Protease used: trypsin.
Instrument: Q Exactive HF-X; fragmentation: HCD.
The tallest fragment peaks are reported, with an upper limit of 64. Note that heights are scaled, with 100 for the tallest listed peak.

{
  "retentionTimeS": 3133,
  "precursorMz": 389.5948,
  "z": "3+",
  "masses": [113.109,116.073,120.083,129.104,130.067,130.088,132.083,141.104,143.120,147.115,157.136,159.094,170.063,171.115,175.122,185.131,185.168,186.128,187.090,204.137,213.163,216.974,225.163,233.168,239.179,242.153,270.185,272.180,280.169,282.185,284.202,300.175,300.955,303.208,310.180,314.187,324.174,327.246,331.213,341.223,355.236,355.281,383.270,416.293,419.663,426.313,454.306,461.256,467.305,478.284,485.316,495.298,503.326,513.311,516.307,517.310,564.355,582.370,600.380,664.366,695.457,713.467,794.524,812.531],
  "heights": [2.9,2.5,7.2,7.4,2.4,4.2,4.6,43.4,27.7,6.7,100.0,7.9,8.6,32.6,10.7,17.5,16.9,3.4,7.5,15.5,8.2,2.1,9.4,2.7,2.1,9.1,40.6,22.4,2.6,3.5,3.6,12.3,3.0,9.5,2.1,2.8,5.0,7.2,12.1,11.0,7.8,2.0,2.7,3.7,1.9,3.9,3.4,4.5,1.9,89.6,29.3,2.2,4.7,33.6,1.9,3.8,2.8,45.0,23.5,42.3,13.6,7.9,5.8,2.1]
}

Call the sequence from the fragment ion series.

The precursor ion (m/z 389.5948, charge 3+) has a neutral mass of 1165.763 Da.

y ions in order from the C-terminus, measured from water plus a proton (19.018):
y1 147.115: +128.097 = K
y2 204.137: +57.022 = G
y3 303.208: +99.071 = V
y4 416.293: +113.085 = L/I
y5 503.326: +87.033 = S
y6 600.380: +97.054 = P
y7 713.467: +113.087 = L/I
y8 812.531: +99.064 = V
Intact peptide (MH+) less the final y ion: 354.24 = a gap, not read here

The b series is read from the N-terminus and starts from a proton (1.007):
b2 185.131: +184.124 = possibly A + L/I
b3 242.153: +57.022 = G
b4 355.236: +113.083 = L/I
b5 454.306: +99.070 = V

Together the steps give [184.124 Da]GLVLPSLVGK, with each open stretch written as its mass. Leu and Ile weigh the same, so both are written L.

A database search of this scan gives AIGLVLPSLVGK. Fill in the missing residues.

AI accounts for the 184.124 gap (calc. 184.121).
Total: 1165.743 Da calculated, 1165.763 Da from the precursor.

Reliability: 0.99
Marked peaks: 157.136 -> a2 | 582.370 -> y6-18 | 270.185 -> internal GLV | 485.316 -> y5-18 | 600.380 -> y6 | 185.131 -> b2 | 204.137 -> y2 | 695.457 -> y7-18 | 303.208 -> y3 | 242.153 -> b3 | 713.467 -> y7 | 355.236 -> b4 | 129.104 -> y1-18 | 327.246 -> a4 | 147.115 -> y1 | 794.524 -> y8-18 | 503.326 -> y5 | 130.088 -> y1-17 | 426.313 -> a5 | 416.293 -> y4 | 284.202 -> internal IGL | 186.128 -> y2-18 | 454.306 -> b5 | 383.270 -> internal IGLV | 812.531 -> y8